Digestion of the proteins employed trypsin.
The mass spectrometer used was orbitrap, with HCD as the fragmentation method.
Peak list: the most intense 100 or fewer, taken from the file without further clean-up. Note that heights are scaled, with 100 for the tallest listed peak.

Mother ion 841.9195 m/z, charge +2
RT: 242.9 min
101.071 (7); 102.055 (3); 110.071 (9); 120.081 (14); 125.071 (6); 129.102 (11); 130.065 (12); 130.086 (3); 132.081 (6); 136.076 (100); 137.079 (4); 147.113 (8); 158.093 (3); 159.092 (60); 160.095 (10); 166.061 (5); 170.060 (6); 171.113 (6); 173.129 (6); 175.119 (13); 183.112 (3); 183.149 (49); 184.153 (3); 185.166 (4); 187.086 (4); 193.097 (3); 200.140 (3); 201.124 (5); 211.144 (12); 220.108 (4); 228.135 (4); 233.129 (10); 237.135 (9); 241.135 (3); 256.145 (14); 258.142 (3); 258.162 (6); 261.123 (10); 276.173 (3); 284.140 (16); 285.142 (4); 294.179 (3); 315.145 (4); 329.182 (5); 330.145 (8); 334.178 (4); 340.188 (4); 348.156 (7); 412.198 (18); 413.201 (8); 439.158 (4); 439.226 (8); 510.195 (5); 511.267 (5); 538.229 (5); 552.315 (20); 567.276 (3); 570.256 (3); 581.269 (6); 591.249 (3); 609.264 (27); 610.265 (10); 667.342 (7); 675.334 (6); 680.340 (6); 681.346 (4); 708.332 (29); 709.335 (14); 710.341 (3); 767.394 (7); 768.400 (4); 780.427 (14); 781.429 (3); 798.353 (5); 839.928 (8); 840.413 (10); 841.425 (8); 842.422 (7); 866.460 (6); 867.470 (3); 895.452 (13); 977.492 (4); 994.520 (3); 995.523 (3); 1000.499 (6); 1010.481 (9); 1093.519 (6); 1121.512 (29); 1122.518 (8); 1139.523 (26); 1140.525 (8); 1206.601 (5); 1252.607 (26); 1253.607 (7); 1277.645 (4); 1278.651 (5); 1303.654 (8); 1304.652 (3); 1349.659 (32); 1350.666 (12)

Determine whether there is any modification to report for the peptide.
Reportable modification: yes; formylation on T6.

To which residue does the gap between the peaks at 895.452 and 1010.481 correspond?
Gap 115.029: aspartate (D), residue mass 115.027.

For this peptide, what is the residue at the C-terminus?
Arginine (R).

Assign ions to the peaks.
y1	175.12
y3	439.23
y4	552.32
y5	667.34
y6	780.43
y7	895.45
y8	1010.48
y9	1139.52
y10	1252.61
y11	1349.66
y11²⁺	675.33
b2	171.11
b3	334.18
y1-NH3	158.09
y9-H2O	1121.51
int(PIT(fo))	340.19
Imm-Y	136.08
Imm-Y+i	137.08
y6+i	781.43
y9-H2O+i	1122.52
y9+i	1140.53
y10+i	1253.61
y11+i	1350.67

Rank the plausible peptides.
LGYPIT(fo)DDLDIYTR
Estimated probability: 0.90
Other contenders: none close

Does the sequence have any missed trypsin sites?
Zero missed sites.

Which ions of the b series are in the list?
b2 and b3.

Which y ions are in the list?
y1, y3, y4, y5, y6, y7, y8, y9, y10 and y11.

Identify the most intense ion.
m/z 136.076 is assigned as Imm-Y, that is, the immonium ion of tyrosine.